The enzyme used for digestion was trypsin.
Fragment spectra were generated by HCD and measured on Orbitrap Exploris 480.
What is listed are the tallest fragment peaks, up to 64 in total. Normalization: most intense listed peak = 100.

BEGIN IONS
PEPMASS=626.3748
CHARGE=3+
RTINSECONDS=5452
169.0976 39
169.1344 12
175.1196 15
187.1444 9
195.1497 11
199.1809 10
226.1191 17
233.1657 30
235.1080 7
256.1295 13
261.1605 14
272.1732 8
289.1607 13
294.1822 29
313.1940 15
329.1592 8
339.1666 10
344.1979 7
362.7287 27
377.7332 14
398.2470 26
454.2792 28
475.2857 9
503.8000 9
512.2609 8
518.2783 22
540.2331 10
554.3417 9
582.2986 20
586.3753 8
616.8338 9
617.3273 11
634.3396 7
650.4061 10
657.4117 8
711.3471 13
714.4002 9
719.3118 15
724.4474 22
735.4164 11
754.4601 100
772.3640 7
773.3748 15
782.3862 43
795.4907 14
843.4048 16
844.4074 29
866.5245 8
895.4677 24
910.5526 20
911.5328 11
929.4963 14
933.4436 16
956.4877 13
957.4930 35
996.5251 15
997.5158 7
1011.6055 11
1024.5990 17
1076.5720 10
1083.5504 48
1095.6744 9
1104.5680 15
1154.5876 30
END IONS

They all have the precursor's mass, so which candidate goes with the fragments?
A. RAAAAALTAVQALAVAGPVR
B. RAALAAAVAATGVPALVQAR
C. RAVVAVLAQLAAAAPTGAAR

B - RAALAAAVAATGVPALVQAR.

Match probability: 99%
Peak assignments: 175.1196 -> y1, 313.1940 -> b7²⁺, 362.7287 -> b8²⁺, 377.7332 -> y7²⁺, 398.2470 -> b9²⁺, 475.2857 -> b11-H2O²⁺, 503.8000 -> b12-H2O²⁺, 554.3417 -> b6, 586.3753 -> y5, 657.4117 -> y6, 724.4474 -> b8, 754.4601 -> y7, 795.4907 -> b9, 866.5245 -> b10, 910.5526 -> y9, 1011.6055 -> y10, 1024.5990 -> b12